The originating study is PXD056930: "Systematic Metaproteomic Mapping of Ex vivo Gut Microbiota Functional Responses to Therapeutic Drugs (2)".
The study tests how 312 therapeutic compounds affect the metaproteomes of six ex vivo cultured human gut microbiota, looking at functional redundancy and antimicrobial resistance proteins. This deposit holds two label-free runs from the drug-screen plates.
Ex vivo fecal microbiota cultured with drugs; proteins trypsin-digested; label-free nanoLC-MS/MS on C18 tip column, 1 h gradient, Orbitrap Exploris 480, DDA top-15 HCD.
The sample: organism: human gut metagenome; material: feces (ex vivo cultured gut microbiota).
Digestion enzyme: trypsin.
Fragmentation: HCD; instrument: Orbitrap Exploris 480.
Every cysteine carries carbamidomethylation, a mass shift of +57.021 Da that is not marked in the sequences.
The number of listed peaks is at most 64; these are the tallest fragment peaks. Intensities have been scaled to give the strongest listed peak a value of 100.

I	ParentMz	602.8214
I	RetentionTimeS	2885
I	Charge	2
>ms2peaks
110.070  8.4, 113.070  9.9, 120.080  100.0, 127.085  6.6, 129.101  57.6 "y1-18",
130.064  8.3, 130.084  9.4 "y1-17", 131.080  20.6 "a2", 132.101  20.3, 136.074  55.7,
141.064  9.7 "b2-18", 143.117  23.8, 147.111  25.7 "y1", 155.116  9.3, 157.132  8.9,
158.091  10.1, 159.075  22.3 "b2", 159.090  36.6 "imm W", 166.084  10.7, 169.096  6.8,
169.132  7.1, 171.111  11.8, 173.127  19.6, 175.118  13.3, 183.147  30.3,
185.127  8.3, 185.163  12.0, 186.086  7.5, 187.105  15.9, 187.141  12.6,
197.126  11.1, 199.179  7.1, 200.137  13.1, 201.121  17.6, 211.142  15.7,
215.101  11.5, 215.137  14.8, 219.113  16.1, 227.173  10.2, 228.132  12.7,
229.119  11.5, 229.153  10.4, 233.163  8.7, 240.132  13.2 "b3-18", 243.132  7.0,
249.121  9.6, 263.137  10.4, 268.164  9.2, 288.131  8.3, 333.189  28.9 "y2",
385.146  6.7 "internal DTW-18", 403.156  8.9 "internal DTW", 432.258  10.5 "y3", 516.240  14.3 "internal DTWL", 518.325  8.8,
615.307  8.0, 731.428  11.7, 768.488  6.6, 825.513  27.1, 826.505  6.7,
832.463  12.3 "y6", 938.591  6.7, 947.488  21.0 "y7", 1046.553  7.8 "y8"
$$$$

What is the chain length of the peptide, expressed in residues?
Number of residues: 10.

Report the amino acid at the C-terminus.
Lysine, i.e. K.

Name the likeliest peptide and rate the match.
#1 GTVDTWLVWK: 99%